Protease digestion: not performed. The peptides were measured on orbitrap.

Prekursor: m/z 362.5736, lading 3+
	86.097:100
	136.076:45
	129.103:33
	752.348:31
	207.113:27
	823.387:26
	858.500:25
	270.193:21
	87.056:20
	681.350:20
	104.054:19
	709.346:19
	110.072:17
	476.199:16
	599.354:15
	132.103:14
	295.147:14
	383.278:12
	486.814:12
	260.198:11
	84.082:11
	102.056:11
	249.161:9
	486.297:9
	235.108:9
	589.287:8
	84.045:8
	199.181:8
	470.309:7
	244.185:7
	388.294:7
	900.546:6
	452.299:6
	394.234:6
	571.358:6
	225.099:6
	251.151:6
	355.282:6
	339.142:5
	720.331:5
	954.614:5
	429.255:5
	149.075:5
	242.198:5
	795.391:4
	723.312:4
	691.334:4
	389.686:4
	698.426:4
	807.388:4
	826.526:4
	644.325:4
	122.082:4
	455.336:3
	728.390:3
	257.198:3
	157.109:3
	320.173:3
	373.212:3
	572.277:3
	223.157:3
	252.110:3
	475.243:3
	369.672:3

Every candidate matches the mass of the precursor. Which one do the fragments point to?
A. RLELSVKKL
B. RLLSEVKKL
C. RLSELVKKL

Answer: B, RLLSEVKKL. b and y ions matched: 9 for A, 11 for B and 9 for C.

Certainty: 99%
Explained peaks: 84.05 -> immonium E-H2O, 84.08 -> immonium K-NH3, 86.10 -> immonium L/I, 102.06 -> immonium E, 132.10 -> y(1), 242.20 -> a(2), 244.19 -> y(4)++, 260.20 -> y(2), 270.19 -> b(2), 355.28 -> a(3), 383.28 -> b(3), 388.29 -> y(3), 452.30 -> b(4)-H2O, 470.31 -> b(4), 571.36 -> a(5), 599.35 -> b(5), 698.43 -> b(6), 826.53 -> b(7), 954.61 -> b(8)